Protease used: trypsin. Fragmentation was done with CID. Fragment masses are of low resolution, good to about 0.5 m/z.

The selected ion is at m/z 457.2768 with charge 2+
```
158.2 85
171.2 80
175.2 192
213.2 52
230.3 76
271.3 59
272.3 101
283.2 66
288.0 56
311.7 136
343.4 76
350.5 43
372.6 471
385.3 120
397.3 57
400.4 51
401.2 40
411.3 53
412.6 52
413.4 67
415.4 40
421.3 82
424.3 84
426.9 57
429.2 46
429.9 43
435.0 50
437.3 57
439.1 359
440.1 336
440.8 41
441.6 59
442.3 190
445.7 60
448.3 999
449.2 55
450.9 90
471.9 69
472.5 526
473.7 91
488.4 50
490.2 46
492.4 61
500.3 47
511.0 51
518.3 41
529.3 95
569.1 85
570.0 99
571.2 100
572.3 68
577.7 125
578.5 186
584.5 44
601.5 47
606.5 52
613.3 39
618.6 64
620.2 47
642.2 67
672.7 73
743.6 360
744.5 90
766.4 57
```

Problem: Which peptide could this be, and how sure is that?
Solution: AVLTGSPIR
Confidence: firm, 98%

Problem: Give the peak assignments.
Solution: y1 (175.2); y4 (472.5); y7 (743.6); y7++ (372.6); b2 (171.2); b5 (442.3); y1-NH3 (158.2); y2-NH3 (271.3); b5-H2O (424.3); y3 or b4 (385.3); y5 or b6 (529.3); precursor-H2O++ (448.3); y7 isotope (744.5)

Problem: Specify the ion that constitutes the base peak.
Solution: The identity of the m/z 448.3 peak is precursor-H2O++: the whole peptide after loss of water.

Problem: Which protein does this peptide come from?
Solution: UDP-N-acetylglucosamine--N-acetylmuramyl-(pentapeptide) pyrophosphoryl-undecaprenol N-acetylglucosamine transferase (murG, C0ESF7, Anaerobutyricum hallii), residues 168 to 176; the same sequence is also encoded elsewhere (other genes: 2).

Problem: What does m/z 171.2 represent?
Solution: The annotation at m/z 171.2 is b2, which stands for the first 2 residues (AV), charge 1+.

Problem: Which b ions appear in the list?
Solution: b2 and b5.